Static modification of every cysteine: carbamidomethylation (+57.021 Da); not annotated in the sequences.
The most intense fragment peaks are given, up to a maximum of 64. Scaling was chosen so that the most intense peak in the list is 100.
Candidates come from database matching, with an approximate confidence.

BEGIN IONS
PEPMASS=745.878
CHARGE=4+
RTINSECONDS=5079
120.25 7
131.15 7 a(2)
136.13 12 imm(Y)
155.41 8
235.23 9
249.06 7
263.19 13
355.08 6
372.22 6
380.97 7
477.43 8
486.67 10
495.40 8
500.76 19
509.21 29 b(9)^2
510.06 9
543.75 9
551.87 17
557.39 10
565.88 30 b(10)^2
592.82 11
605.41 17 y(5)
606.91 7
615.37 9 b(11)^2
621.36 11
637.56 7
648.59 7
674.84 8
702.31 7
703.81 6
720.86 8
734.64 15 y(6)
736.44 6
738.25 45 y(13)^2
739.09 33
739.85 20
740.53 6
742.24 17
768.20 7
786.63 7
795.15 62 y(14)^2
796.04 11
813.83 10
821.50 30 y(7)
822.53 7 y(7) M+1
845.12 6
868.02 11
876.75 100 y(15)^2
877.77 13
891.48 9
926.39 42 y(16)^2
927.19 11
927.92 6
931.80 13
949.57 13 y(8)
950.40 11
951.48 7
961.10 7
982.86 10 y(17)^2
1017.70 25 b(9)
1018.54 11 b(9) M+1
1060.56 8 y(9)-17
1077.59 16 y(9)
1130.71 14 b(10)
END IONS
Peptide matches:
  SANCLKNDNIVYIGDLIQKSEGEMLR (confidence 90%)
PTMs: only the fixed ones
Molecular formula: C126H210N36O43S2
Share of listed intensity explained: 54%
Protein match: DNA-directed RNA polymerase subunit alpha (rpoA, B7L0S5)
Residues: 268-293
Precursor neutral mass: 2979.483 Da
Residues the ladder does not order: S1-N9, G14-I17, G22-R26

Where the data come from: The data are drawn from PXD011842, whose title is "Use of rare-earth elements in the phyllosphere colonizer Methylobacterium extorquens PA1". Sample species: Methylorubrum extorquens PA1. The sample: strain: PA1; material: bacterial cells; setting: in planta (Arabidopsis thaliana phyllosphere). The digestion used trypsin. The spectra come from Orbitrap Fusion, and fragmentation was by HCD. Expect fragment mass errors of up to 0.5 m/z.